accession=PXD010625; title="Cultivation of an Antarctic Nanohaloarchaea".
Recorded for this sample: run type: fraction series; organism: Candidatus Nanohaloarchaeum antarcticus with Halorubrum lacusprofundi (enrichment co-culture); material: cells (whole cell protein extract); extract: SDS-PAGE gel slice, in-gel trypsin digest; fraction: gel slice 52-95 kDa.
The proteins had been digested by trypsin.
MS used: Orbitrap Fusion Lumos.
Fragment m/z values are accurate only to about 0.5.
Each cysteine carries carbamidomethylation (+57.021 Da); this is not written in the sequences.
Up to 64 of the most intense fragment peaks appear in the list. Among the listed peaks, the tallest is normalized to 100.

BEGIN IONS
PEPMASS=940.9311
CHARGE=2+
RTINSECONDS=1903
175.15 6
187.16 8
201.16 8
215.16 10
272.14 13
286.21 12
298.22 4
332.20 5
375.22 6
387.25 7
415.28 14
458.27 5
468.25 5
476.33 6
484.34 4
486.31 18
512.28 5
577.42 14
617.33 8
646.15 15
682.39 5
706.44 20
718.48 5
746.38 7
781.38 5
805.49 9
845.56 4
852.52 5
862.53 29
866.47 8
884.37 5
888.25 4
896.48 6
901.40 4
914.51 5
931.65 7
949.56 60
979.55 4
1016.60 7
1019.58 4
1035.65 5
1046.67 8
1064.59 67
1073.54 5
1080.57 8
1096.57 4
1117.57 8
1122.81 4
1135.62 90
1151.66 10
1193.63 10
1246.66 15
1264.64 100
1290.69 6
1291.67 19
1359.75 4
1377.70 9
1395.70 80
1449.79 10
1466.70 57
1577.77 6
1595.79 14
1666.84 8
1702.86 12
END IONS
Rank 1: DVAEAMEADSGVETTSLR
Est. probability: 0.99
Elemental formula: C75H125N21O33S
Theoretical neutral mass: 1879.8469 Da
Precursor error: +0.4 ppm
Share of listed intensity explained: 79%
Cleavages seen: 15 of 17
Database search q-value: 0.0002
Residues whose order the peaks leave open: D1-V2, S16-L17
Fragment assignments: 175.15: y1, 375.22: y3, 476.33: y4, 577.42: y5, 706.44: y6, 805.49: y7, 862.53: y8, 949.56: y9, 1064.59: y10, 1135.62: y11, 1264.64: y12, 1395.70: y13, 1466.70: y14, 1595.79: y15, 1666.84: y16, 215.16: b2, 286.21: b3, 415.28: b4, 486.31: b5, 617.33: b6, 746.38: b7, 1019.58: b10, 845.56: y8-NH3, 931.65: y9-H2O, 1046.67: y10-H2O, 1117.57: y11-H2O, 1246.66: y12-H2O, 1377.70: y13-H2O, 1449.79: y14-NH3, 1577.77: y15-H2O, 468.25: b5-H2O, 914.51: b9-H2O, 187.16: a2, 387.25: a4, 718.48: a7